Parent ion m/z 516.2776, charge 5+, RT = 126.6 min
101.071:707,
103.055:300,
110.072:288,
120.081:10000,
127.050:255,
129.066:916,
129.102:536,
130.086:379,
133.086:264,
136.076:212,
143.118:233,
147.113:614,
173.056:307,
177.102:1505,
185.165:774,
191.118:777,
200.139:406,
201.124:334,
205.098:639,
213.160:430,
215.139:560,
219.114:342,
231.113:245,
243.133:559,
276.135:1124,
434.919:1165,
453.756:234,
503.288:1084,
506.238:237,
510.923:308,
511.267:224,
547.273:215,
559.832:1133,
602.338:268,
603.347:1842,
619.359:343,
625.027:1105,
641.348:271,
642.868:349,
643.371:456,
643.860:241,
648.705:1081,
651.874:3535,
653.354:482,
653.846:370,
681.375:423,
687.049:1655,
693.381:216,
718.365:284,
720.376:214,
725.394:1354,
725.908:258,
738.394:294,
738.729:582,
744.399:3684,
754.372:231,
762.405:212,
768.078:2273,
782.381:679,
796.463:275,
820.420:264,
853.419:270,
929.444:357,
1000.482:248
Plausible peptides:
- AGFAGDDAPRAVFPSIVGRPRHQGV, 0.99
PTMs: none
Calculated monoisotopic mass: 2576.3360 Da
Mass error: +6.0 ppm
Share of listed intensity explained: 74%
Cleavages seen: 12 of 24
Order taken from the database: A1-G2, G5-D6, P9-F13, G18-R19, P20-V25
Assignments:
101.071:707 <a2+>,
103.055:300 <unassigned>,
110.072:288 <imm H>,
120.081:10000 <imm F>,
127.050:255 <unassigned>,
129.066:916 <b2+>,
129.102:536 <unassigned>,
130.086:379 <unassigned>,
133.086:264 <unassigned>,
136.076:212 <unassigned>,
143.118:233 <unassigned>,
147.113:614 <unassigned>,
173.056:307 <int. GD>,
177.102:1505 <int. GF-CO>,
185.165:774 <int. IV-CO>,
191.118:777 <int. FA-CO>,
200.139:406 <unassigned>,
201.124:334 <int. SI>,
205.098:639 <int. GF>,
213.160:430 <int. IV>,
215.139:560 <unassigned>,
219.114:342 <int. FA>,
231.113:245 <unassigned>,
243.133:559 <unassigned>,
276.135:1124 <b3+>,
434.919:1165 <y12+++>,
453.756:234 <y8++>,
503.288:1084 <y9++>,
506.238:237 <b11-H2O++>,
510.923:308 <unassigned>,
511.267:224 <unassigned>,
547.273:215 <unassigned>,
559.832:1133 <y10++>,
602.338:268 <unassigned>,
603.347:1842 <y11++>,
619.359:343 <unassigned>,
625.027:1105 <y17+++>,
641.348:271 <unassigned>,
642.868:349 <y12-H2O++>,
643.371:456 <y12-H2O++ isotope>,
643.860:241 <unassigned>,
648.705:1081 <y18+++>,
651.874:3535 <y12++>,
653.354:482 <unassigned>,
653.846:370 <unassigned>,
681.375:423 <unassigned>,
687.049:1655 <y19+++>,
693.381:216 <y6+>,
718.365:284 <unassigned>,
720.376:214 <unassigned>,
725.394:1354 <unassigned>,
725.908:258 <unassigned>,
738.394:294 <unassigned>,
738.729:582 <unassigned>,
744.399:3684 <y21+++>,
754.372:231 <unassigned>,
762.405:212 <unassigned>,
768.078:2273 <y22+++>,
782.381:679 <unassigned>,
796.463:275 <unassigned>,
820.420:264 <unassigned>,
853.419:270 <unassigned>,
929.444:357 <unassigned>,
1000.482:248 <unassigned>

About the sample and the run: The material is from Homo sapiens. Sample details: method: Q Exactive, LC-MS/MS. Fragmentation technique: HCD.